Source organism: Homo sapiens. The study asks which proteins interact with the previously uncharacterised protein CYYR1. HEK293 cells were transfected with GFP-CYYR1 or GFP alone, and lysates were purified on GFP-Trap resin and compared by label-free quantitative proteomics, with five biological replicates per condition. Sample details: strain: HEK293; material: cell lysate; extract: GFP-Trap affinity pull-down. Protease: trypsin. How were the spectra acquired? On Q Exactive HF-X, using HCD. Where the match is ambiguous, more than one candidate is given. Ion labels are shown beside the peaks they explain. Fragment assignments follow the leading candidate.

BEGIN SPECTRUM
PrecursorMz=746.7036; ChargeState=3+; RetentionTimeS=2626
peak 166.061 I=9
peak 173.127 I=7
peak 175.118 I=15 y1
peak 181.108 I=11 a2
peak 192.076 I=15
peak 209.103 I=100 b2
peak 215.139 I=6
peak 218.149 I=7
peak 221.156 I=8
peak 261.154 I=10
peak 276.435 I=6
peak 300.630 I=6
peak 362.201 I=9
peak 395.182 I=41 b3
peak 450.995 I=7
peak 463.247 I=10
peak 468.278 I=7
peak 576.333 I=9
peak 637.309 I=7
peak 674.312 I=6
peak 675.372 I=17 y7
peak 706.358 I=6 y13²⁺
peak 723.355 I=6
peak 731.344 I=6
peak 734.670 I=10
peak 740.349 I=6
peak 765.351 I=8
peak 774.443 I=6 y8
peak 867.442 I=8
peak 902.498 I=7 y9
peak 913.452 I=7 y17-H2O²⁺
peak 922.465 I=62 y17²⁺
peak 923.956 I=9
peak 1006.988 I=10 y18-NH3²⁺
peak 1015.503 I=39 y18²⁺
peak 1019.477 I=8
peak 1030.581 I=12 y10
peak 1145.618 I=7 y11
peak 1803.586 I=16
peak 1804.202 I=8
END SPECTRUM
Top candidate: AHWPTSFHEDKQVTSALAGR
Estimated confidence: 0.90
Chemical formula: C99H148N30O30; Monoisotopic mass: 2237.0978 Da; Precursor mass error: -3.9 ppm; Intensity explained: 62%; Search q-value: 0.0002; From protein: Probable inactive tRNA-specific adenosine deaminase-like protein 3 (ADAT3, Q96EY9); Location: 144-163; Organism: Homo sapiens